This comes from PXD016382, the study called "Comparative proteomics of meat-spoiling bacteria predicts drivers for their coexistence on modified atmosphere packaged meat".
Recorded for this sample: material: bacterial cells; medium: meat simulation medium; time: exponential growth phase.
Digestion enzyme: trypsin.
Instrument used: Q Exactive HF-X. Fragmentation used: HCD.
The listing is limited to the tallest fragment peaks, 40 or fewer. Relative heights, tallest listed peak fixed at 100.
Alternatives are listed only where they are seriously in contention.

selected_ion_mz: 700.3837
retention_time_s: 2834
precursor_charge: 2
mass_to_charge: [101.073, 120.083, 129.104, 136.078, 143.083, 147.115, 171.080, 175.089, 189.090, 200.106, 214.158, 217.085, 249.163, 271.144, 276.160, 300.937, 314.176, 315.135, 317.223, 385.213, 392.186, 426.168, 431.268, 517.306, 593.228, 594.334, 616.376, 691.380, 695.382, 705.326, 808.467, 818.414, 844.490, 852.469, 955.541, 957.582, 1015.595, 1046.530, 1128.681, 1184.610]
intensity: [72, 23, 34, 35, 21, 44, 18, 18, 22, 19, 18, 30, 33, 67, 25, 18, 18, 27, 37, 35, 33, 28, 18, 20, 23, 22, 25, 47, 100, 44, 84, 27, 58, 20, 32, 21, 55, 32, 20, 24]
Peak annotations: y1 at 147.115, y3 at 317.223, y5 at 517.306, y6 at 616.376, y8 at 844.490, y9 at 957.582, b2 at 200.106, b3 at 315.135, y1-H2O at 129.104, b4-NH3 at 426.168, a1 at 101.073, p-H2O++ at 691.380
Plausible peptides:
* QADQLN[+0.9840]LVAEAVK | fairly high
Modified residues: deamidation on N6 | Matched intensity: 32% | Bond coverage: 8 of 12 | Measured neutral mass: 1398.753 Da | Order not shown by the fragments: Q1-A2, N6-L7, A9-E10, A11-V12